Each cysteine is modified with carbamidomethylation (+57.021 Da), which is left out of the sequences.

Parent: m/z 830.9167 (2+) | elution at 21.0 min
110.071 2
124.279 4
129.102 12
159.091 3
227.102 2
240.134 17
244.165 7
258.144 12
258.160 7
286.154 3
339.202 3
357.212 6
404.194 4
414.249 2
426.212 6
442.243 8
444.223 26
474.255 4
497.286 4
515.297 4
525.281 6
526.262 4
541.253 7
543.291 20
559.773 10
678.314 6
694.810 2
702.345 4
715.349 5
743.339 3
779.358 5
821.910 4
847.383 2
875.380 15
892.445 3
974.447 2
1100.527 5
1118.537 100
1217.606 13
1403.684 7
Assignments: 244.165 -> y2 +PK, 404.194 -> y3 +C, 541.253 -> y4 +H, 678.314 -> y5 +H, 779.358 -> y6 +T, 892.445 -> y7 +I, 1118.537 -> y9 +PE, 559.773 -> y9++, 1217.606 -> y10 +V, 1403.684 -> y11 +W, 702.345 -> y11++, 258.144 -> b2 +EK, 444.223 -> b3 +W, 543.291 -> b4 +V, 129.102 -> y1-H2O, 1100.527 -> y9-H2O, 240.134 -> b2-H2O, 426.212 -> b3-H2O, 525.281 -> b4-H2O, 526.262 -> b4-NH3, 515.297 -> a4, 821.910 -> prec-H2O++, 227.102 -> internal PE, 258.160 -> internal WV-CO, 286.154 -> internal WV, 414.249 -> internal KWV, 715.349 -> internal PEITHH, 110.071 -> imm. H, 159.091 -> imm. W
Candidate: EKWVPEITHHCPK
Match confidence: 99%
Molecular formula: C75H113N21O20S
Theoretical neutral mass: 1659.8191 Da
Precursor mass error: -0.2 ppm
Matched intensity: 85%
Bonds covered: 9 of 12
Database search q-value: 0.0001
Precursor neutral mass: 1659.819 Da
Order not shown by the fragments: E1-K2, P5-E6, P12-K13

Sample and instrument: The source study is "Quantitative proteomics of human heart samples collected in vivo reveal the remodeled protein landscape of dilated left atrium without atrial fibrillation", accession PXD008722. Sample origin: Homo sapiens. Experimental condition: material: right atrium biopsy; clinical group: mitral valve regurgitation; fraction: 2. For digestion, trypsin was used. Acquired on Q Exactive with HCD.